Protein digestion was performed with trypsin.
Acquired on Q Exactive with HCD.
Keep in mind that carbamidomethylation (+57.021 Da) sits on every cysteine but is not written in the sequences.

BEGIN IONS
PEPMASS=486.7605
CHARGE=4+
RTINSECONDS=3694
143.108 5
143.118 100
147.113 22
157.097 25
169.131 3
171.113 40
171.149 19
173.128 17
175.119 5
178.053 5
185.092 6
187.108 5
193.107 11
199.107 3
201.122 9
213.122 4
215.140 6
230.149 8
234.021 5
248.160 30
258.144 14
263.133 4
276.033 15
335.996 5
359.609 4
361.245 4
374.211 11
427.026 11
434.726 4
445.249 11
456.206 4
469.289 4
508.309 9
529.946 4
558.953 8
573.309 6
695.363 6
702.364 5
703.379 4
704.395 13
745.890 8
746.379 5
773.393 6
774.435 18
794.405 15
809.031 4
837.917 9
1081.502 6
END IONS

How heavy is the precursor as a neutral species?
1943.013 Da, the result of (m/z minus 1.00728) times 4.

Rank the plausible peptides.
1. VGISPTHEKTRDDFLTK (almost certain)

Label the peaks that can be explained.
[(147.113, "y1+"), (157.097, "b2+"), (230.149, "y2-H2O+"), (248.160, "y2+"), (258.144, "int(GIS)"), (361.245, "y3+"), (508.309, "y4+"), (529.946, "y13+++"), (558.953, "y14+++"), (695.363, "y11++"), (745.890, "y12++"), (794.405, "y13++"), (837.917, "y14++")]

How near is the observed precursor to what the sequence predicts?
The computed m/z is 486.7601; the error is therefore +0.8 ppm.

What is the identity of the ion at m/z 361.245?
Identity of m/z 361.245: y3+ - the last 3 residues (LTK), charge 1+.

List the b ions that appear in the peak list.
b2.